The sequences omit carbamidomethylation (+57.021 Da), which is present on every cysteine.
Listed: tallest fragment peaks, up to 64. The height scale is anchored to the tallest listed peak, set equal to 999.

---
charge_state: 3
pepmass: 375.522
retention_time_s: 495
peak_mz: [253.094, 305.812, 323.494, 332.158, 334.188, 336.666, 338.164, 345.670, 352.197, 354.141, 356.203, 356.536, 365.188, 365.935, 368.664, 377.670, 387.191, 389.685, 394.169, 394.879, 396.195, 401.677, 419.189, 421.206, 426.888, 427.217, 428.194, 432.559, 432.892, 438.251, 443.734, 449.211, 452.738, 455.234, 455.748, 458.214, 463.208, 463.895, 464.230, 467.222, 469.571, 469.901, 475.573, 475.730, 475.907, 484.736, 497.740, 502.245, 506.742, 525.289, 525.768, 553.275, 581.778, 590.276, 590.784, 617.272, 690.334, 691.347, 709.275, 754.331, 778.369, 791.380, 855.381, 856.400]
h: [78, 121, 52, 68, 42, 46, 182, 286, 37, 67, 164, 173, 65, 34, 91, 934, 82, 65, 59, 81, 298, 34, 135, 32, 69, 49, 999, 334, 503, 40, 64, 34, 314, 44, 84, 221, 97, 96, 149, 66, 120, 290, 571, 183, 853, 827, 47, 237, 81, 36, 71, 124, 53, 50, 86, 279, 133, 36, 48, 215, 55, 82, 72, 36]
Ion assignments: y3 +M(ox)AK 365.188 | y4 +H 502.245 | y5 +D 617.272 | y6 +H 754.331 | y6²⁺ 377.670 | y7 +T 855.381 | y7²⁺ 428.194 | y8²⁺ +I 484.736 | y8³⁺ 323.494 | y5-CH4SO 553.275 | y6-CH4SO 690.334 | y6-CH4SO²⁺ 345.670 | y6-H2O²⁺ 368.664 | y7-CH4SO 791.380 | y7-CH4SO²⁺ 396.195 | y7-H2O²⁺ 419.189 | y8-CH4SO²⁺ 452.738 | y8-H2O²⁺ 475.730 | internal ITH-H2O 334.188 | internal ITH 352.197 | internal THD 354.141 | internal ITHD 467.222
Top hit: GVITHDHM(ox)AK, high
Elemental formula: C47H77N15O15S
Explained intensity: 50%
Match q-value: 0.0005
Neutral mass: 1123.544 Da

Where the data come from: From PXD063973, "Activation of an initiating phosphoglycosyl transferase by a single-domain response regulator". The sample analysed here came from Myxococcus xanthus DK 1622. Sample details: strain: DK1622 background; material: cells. Protein cleavage by trypsin. The fragmentation method was HCD, and the measurements were made on Orbitrap Exploris 480.